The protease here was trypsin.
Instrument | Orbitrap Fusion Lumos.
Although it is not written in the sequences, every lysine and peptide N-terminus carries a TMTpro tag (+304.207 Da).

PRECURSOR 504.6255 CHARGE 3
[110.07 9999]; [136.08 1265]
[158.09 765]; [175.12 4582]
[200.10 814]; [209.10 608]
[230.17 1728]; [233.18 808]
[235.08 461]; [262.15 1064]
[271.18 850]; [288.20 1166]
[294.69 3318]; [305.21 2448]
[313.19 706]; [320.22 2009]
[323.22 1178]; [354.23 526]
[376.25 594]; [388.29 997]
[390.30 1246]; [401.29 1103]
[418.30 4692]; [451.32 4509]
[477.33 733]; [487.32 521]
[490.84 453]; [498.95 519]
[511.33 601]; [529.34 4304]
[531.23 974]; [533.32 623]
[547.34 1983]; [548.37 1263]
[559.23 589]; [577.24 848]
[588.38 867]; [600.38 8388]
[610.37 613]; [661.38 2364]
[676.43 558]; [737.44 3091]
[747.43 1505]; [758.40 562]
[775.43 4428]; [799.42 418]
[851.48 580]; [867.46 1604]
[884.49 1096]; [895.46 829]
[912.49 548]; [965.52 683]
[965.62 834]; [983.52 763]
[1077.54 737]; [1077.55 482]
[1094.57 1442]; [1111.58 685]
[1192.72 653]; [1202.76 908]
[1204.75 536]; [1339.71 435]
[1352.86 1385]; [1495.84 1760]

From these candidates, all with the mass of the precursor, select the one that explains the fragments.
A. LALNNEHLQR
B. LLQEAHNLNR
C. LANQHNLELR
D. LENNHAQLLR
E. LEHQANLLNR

Selected: D, LENNHAQLLR.

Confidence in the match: 99%
Peak labels: {"175.12": "y(1)", "288.20": "y(2)", "401.29": "y(3)", "529.34": "y(4)", "600.38": "y(5)", "737.44": "y(6)", "851.48": "y(7)", "965.52": "y(8)", "1094.57": "y(9)", "418.30": "b(1)", "547.34": "b(2)", "661.38": "b(3)", "775.43": "b(4)", "912.49": "b(5)", "983.52": "b(6)", "1111.58": "b(7)", "158.09": "y(1)-NH3", "271.18": "y(2)-NH3", "511.33": "y(4)-H2O", "1077.54": "y(9)-NH3", "758.40": "b(4)-NH3", "895.46": "b(5)-NH3", "390.30": "a(1)", "747.43": "a(4)", "884.49": "a(5)", "498.95": "p-NH3 3+", "200.10": "internal AQ", "209.10": "internal HA", "313.19": "internal AQL", "110.07": "H immonium", "305.21": "tag ion"}